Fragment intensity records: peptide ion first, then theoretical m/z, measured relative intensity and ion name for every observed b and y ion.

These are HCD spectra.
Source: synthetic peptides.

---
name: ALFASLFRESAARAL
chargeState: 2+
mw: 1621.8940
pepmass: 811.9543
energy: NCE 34
mass_to_charge: [710.888, 332.197, 185.128, 719.894, 588.346, 717.389, 746.407, 403.234, 567.325, 1035.562, 490.266, 1264.668, 906.520, 646.359, 1193.631, 359.240, 501.314, 430.277, 132.102, 610.841, 776.436, 1122.594, 510.783, 603.350, 1020.559, 437.249, 873.490, 750.419]
abundance: [1.00, 0.86, 0.82, 0.61, 0.45, 0.35, 0.27, 0.21, 0.18, 0.16, 0.15, 0.15, 0.14, 0.13, 0.12, 0.12, 0.11, 0.10, 0.09, 0.09, 0.08, 0.07, 0.07, 0.06, 0.04, 0.03, 0.03, 0.02]
annotation: ["b13^2+", "b3", "b2", "y13^2+", "y6", "y7", "b14^2+", "b4", "y10^2+", "b9", "b5", "b12", "b8", "y12^2+", "b11", "y3", "y5", "y4", "y1", "y11^2+", "y14^2+", "b10", "y9^2+", "b6", "y9", "y8^2+", "y8", "b7"]

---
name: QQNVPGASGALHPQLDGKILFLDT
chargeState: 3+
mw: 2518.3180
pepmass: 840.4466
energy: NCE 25
mass_to_charge: [1025.552, 470.236, 257.124, 1132.108, 371.167, 1359.752, 912.996, 1075.086, 977.026, 680.380, 906.529, 948.515, 495.245, 608.329, 869.480, 748.909, 235.092, 1021.556, 721.413, 782.379, 695.347, 348.177]
abundance: [1.00, 0.16, 0.08, 0.07, 0.06, 0.04, 0.03, 0.03, 0.03, 0.02, 0.02, 0.02, 0.02, 0.01, 0.01, 0.01, 0.01, 0.01, 0.01, 0.01, 0.01, 0.01]
annotation: ["y20^2+", "b4", "b2", "y22^2+", "b3", "y12", "y17^2+", "y21^2+", "y19^2+", "y12^2+", "y8", "y18^2+", "y4", "y5", "y16^2+", "y13^2+", "y2", "y9", "y6", "b8", "b7", "y3"]

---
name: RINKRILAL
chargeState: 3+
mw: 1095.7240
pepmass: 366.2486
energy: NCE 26
mass_to_charge: [483.322, 447.803, 132.102, 334.719, 203.139, 391.261, 585.408, 270.192, 384.235, 512.330, 357.255]
abundance: [1.00, 0.36, 0.30, 0.09, 0.08, 0.08, 0.01, 0.01, 0.01, 0.01, 0.01]
annotation: ["b8^2+", "b7^2+", "y1", "b5^2+", "y2", "b6^2+", "y5", "b2", "b3", "b4", "y6^2+"]